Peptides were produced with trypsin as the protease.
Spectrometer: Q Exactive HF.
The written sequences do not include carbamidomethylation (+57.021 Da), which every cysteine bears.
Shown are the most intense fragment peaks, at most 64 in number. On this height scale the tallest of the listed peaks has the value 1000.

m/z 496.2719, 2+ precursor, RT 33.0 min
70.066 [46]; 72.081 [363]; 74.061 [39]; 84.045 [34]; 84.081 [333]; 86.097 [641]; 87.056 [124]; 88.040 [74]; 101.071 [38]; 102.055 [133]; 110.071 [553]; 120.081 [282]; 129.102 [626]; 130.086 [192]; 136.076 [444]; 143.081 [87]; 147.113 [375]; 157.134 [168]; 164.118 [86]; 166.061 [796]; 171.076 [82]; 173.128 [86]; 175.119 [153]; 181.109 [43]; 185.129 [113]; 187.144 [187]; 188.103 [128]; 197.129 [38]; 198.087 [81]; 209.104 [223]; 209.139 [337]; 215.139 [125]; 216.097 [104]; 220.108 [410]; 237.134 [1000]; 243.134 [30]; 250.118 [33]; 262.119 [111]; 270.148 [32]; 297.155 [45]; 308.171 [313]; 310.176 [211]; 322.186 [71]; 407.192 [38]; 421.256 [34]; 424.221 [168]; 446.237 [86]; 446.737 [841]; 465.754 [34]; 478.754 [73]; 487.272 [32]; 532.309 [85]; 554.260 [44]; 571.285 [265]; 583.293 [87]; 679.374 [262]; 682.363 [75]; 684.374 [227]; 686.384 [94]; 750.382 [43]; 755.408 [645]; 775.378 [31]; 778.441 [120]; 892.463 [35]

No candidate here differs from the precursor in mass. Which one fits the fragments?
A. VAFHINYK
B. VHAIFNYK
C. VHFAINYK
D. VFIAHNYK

B, i.e. VHAIFNYK. Ion matches (b and y): 6 for A, 12 for B, 8 for C and 6 for D.

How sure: firm, 99%
Fragment annotation:
y1	147.113
y2	310.176
y3	424.221
y4	571.285
y5	684.374
y6	755.408
y7	892.463
y7++	446.737
b2	237.134
b3	308.171
b4	421.256
b6	682.363
y1-H2O	129.102
y1-NH3	130.086
y3-NH3	407.192
y4-NH3	554.260
a2	209.139
int AI-CO	157.134
int HA-CO	181.109
int AI	185.129
int HA	209.104
int FN	262.119
int HAI	322.186
int AIFN	446.237
imm. V	72.081
imm. K-NH3	84.081
imm. L/I	86.097
imm. N	87.056
imm. H	110.071
imm. F	120.081
imm. Y	136.076